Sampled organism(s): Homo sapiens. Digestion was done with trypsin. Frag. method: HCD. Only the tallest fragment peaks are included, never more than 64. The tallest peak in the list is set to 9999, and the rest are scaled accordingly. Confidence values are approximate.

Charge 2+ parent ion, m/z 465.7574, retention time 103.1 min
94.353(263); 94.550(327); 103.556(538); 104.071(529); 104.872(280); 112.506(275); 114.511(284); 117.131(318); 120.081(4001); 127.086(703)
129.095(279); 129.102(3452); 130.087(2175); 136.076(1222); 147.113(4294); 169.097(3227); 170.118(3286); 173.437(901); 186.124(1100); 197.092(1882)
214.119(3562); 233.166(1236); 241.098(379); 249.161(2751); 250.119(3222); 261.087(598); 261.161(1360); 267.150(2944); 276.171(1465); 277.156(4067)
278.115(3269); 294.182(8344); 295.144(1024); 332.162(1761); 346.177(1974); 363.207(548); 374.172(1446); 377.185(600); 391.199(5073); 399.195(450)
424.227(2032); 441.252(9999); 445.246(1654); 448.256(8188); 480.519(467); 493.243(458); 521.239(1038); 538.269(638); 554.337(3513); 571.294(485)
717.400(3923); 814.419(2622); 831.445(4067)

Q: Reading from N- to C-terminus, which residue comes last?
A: Lysine (K)

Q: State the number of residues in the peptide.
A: Residues: 8.

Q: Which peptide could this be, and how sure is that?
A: VNINVPM[+15.9949]K (confident)

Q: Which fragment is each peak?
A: y1-H2O at 129.10; y1-NH3 at 130.09; y1 at 147.11; a2 at 186.12; b2-NH3 at 197.09; b2 at 214.12; y3-NH3 at 374.17; y3 at 391.20; b4-NH3 at 424.23; b4 at 441.25; y6 at 717.40; y7-NH3 at 814.42; y7 at 831.45

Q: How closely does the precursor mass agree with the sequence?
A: Calculation gives m/z 465.7575, hence an error of -0.2 ppm.

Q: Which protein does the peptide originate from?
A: Cullin-1 (CUL1, Q13616), residues 682 to 689.

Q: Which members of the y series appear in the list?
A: y1, y3, y6 and y7.

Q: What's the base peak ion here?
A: m/z 441.252 is labelled b4, which refers to the first 4 residues (VNIN), charge 1+.